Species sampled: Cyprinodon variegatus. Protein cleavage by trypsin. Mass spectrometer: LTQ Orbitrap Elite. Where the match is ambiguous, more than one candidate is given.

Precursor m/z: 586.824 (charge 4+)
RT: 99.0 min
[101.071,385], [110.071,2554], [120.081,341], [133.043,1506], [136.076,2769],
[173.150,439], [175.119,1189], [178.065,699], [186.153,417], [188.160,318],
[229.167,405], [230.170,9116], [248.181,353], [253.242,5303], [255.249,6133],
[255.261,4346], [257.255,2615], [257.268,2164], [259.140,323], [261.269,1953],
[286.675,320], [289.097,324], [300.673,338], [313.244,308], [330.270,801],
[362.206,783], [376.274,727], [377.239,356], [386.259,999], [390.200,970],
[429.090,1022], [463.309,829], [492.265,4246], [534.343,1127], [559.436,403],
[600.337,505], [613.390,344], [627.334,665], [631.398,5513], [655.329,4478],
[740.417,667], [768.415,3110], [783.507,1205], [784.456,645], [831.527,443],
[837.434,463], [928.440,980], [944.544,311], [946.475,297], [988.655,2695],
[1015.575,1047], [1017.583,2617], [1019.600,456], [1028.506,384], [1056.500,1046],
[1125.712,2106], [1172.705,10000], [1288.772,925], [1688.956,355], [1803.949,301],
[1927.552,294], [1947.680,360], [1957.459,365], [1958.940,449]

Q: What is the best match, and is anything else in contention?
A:
* (tmt)-FDYLC(cam)QYHK(tmt)PASK(tmt), 0.99

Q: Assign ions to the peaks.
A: 376.274: y_1, 463.309: y_2, 534.343: y_3, 631.398: y_4, 988.655: y_5, 1125.712: y_6, 1288.772: y_7, 377.239: b_1, 492.265: b_2, 655.329: b_3, 768.415: b_4, 928.440: b_5, 1056.500: b_6, 613.390: y_4-H2O, 627.334: a_3, 740.417: a_4, 1028.506: a_6, 101.071: Q immonium, 110.071: H immonium, 120.081: F immonium, 133.043: C(cam) immonium, 136.076: Y immonium, 230.170: tag ion

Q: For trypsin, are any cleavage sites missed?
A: Zero.